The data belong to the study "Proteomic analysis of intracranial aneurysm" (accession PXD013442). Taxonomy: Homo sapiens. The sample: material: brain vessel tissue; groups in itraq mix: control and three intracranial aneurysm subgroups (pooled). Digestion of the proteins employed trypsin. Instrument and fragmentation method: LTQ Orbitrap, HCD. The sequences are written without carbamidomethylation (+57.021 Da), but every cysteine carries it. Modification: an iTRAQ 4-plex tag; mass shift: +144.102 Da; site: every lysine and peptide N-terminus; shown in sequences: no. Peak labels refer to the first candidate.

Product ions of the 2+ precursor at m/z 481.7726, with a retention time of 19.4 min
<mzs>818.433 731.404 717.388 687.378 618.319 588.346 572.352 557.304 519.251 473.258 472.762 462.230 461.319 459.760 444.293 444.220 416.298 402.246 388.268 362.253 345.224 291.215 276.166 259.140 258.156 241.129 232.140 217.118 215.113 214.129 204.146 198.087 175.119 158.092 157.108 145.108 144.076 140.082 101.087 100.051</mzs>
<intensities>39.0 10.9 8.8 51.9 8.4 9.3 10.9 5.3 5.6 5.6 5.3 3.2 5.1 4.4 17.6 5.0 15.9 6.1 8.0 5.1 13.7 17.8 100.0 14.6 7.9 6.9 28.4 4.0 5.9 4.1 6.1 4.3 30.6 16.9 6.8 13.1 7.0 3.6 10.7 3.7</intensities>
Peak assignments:
m/z 175.119: y1 +R
m/z 276.166: y2 +T
m/z 519.251: y4 +QD
m/z 618.319: y5 +V
m/z 731.404: y6 +L
m/z 232.140: b1 +S
m/z 345.224: b2 +L
m/z 444.293: b3 +V
m/z 572.352: b4 +Q
m/z 687.378: b5 +D
m/z 157.108: y1-H2O
m/z 158.092: y1-NH3
m/z 258.156: y2-H2O
m/z 259.140: y2-NH3
m/z 204.146: a1
m/z 416.298: a3
m/z 472.762: prec-H2O^2
m/z 473.258: prec-NH3^2
m/z 145.108: whole tag
Rank 1: SLVQDTR
How sure: confident
Calculated mass: 961.5314 Da
Precursor mass error: -0.8 ppm
Matched intensity: 69%
Cleavages seen: 6 of 6
From protein: Adipocyte enhancer-binding protein 1 (AEBP1, Q8IUX7)
Residues: 655-661
Organism: Homo sapiens
Observed mass: 961.531 Da